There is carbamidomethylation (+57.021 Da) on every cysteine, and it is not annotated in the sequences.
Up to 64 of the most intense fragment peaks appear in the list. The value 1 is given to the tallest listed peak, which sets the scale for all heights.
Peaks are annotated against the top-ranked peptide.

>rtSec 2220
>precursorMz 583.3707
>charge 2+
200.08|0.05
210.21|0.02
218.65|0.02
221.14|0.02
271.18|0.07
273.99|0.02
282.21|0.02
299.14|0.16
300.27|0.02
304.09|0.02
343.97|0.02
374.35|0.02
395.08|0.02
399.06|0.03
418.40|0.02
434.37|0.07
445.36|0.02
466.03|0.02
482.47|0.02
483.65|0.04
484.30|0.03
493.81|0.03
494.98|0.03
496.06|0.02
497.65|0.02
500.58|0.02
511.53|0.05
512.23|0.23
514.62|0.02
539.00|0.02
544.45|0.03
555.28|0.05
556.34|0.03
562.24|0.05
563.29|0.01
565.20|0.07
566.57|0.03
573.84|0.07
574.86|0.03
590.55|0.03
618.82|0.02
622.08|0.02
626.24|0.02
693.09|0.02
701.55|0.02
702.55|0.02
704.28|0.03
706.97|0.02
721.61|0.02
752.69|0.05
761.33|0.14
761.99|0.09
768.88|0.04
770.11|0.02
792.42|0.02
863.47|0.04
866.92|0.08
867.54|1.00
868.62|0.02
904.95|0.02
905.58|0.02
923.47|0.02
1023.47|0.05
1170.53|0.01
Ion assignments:
y4	445.36
y5	544.45
y8	867.54
y8 2+	434.37
y10 2+	512.23
b3	200.08
b4	299.14
b8	721.61
b9	792.42
b10	905.58
a4	271.18
y8 13C	868.62
Peptide candidates:
1. AAGVPILVAINK | 99%
Mods: none; Formula: C54H96N14O14; Calculated monoisotopic mass: 1164.7230 Da; Precursor mass error: +3.3 ppm; Bond coverage: 7 of 11; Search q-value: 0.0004

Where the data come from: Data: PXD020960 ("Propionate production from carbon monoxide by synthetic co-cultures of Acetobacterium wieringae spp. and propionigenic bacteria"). The study covers Acetobacterium wieringae and Anaerotignum neopropionicum DSM 3847. The study asks how a synthetic co-culture of the carboxydotrophic acetogen Acetobacterium wieringae strain JM and the propionigenic Anaerotignum neopropionicum converts carbon monoxide into propionate. Co-cultures grown on CO with acetate were sampled for proteomics at the acetogenic phase (day 4) and at later propionigenic phases (days 11 and 15); gel lanes were cut into slices and measured separately. Recorded for this sample: strain: Acetobacterium wieringae strain JM + Anaerotignum neopropionicum DSM 3847; material: cell pellet; treatment: carbon monoxide with 20 mM acetate; medium: basal medium with 1 mM formate, 0.1 g/L yeast extract, 20 mM acetate, CO/N2/CO2 (50:30:20) headspace; time: day 15; extract: SDS lysate, in-gel trypsin digest; fraction: gel slice 1. The proteins had been digested by trypsin. Instrument: LTQ Orbitrap; fragmentation: CID. Expect fragment mass errors of up to 0.5 m/z.